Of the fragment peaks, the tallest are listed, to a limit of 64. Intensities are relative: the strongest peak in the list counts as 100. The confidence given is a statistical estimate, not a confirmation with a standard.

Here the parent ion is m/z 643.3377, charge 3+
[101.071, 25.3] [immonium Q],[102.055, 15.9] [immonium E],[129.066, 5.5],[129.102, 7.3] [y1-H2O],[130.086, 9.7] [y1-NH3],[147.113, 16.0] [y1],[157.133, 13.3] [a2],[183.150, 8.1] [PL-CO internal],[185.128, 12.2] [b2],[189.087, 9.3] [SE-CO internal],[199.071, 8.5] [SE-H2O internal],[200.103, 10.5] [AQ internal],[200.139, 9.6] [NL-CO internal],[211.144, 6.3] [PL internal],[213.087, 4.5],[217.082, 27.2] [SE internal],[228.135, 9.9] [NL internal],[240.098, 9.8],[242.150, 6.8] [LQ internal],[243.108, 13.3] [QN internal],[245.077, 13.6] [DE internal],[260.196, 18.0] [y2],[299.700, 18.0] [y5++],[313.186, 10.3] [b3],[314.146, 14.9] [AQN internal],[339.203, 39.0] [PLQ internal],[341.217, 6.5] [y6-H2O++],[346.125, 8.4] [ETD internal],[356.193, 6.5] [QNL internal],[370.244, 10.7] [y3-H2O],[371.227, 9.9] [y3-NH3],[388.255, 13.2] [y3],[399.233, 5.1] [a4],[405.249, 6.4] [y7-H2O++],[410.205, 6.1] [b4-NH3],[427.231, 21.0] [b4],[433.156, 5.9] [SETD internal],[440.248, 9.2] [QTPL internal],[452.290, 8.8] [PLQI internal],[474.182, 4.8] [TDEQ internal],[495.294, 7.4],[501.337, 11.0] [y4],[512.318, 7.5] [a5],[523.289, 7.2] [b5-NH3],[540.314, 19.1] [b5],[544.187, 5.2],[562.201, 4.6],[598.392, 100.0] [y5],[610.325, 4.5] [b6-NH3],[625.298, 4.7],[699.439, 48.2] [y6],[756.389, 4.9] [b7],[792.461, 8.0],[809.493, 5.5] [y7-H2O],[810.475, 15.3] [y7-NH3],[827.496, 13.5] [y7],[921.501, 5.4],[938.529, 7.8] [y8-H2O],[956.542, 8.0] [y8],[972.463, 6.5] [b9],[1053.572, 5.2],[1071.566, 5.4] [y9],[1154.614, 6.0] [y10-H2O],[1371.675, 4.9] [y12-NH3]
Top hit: IAQNLSETDEQTPLQIK (confident)
Modified residues: none; Chemical formula: C82H138N22O31; Precursor error: +0.7 ppm; Explained intensity: 92%; Backbone bonds with an ion: 14 of 16; Precursor neutral mass: 1926.991 Da

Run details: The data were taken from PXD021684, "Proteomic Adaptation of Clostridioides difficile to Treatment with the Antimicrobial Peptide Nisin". The material is from Clostridioides difficile 630. Sample conditions: strain: 630Δerm; genotype: wild type; material: cells; medium: brain heart infusion; treatment: none (control, before nisin); time: 0 min; extract: membrane fraction; method: Q Exactive, top10 DDA. For digestion, trypsin was used. MS/MS fragmentation: HCD.